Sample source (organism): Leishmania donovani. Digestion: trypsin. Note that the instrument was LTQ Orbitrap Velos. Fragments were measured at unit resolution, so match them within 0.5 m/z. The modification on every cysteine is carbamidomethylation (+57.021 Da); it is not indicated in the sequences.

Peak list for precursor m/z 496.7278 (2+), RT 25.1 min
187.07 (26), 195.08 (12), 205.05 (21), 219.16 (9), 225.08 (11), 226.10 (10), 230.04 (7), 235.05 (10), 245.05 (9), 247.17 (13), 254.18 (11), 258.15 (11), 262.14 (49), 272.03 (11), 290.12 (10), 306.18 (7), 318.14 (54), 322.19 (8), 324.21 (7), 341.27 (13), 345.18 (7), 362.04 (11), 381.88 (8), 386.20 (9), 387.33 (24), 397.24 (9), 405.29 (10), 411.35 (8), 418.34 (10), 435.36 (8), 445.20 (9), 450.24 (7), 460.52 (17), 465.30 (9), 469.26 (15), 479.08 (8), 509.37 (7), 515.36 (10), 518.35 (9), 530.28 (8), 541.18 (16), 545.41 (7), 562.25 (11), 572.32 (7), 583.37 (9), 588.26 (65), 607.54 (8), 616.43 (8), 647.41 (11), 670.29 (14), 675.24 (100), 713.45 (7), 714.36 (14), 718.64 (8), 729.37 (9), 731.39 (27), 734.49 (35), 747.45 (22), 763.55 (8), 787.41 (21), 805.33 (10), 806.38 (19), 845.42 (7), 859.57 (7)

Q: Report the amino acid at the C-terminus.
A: Residue: arginine (R).

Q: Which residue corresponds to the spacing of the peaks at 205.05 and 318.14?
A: With a residue mass of 113.08, leucine or isoleucine (L/I) matches the gap of 113.09.

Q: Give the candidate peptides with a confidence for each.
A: M(+15.99)GLSPNDSR [99%]

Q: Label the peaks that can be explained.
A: 187.07 = b2-H2O; 205.05 = b2; 262.14 = y2; 290.12 = a3; 318.14 = b3; 405.29 = b4; 588.26 = y5; 616.43 = b6; 675.24 = y6; 731.39 = b7; 845.42 = y8

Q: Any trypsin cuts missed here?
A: None were missed.